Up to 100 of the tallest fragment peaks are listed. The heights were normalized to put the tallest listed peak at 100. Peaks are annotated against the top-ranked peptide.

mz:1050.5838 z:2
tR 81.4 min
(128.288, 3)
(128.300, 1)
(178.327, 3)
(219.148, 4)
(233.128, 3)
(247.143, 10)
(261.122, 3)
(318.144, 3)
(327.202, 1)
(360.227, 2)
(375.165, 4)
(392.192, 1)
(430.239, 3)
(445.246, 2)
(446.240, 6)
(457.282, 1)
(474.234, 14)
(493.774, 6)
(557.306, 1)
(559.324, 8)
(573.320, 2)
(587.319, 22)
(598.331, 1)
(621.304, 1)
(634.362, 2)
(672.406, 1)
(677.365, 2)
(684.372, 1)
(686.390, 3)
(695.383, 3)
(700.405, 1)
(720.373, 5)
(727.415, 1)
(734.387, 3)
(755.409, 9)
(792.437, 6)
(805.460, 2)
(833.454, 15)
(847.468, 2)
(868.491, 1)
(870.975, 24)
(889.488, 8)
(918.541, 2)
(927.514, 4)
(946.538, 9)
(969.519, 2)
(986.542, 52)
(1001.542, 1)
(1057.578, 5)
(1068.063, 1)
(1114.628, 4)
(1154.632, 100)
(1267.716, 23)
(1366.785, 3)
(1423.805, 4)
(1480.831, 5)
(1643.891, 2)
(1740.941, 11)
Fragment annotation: 219.148: a2, 233.128: PY-CO internal, 247.143: b2, 261.122: PY internal, 318.144: PYG internal, 327.202: GGVL internal, 360.227: b3, 375.165: PYGG internal, 430.239: y4, 457.282: b4, 474.234: PYGGV internal, 493.774: y10++, 557.306: PAPPPP internal, 587.319: PYGGVL internal, 598.331: y6, 634.362: y13++, 677.365: b6, 695.383: y7, 734.387: b7, 792.437: y8, 805.460: a8, 833.454: b8, 870.975: y18++, 889.488: y9, 918.541: a9, 927.514: y19++, 946.538: b9, 969.519: y10-NH3, 986.542: y10, 1057.578: y11, 1114.628: b11, 1154.632: y12, 1267.716: y13, 1366.785: y14, 1423.805: y15, 1480.831: y16, 1643.891: y17, 1740.941: y18
Candidate sequences:
1. VFIPYGGVLPAPPPPPAPSAR: 99%
Modifications: none
Molecular formula: C102H154N24O24
Monoisotopic mass: 2099.1568 Da
Precursor error: -1.8 ppm
Intensity explained: 87%
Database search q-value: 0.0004
Stretches of unproven order: V1-F2, P16-A17, P18-R21

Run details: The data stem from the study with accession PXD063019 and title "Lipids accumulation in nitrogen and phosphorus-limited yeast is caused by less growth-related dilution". The study covers Yarrowia lipolytica and Rhodotorula toruloides. The sample: strain: IFO0880; material: cells; method: label-free data-dependent acquisition, Orbitrap Fusion Lumos. Protease for the digest: trypsin. Ion dissociation was performed by HCD.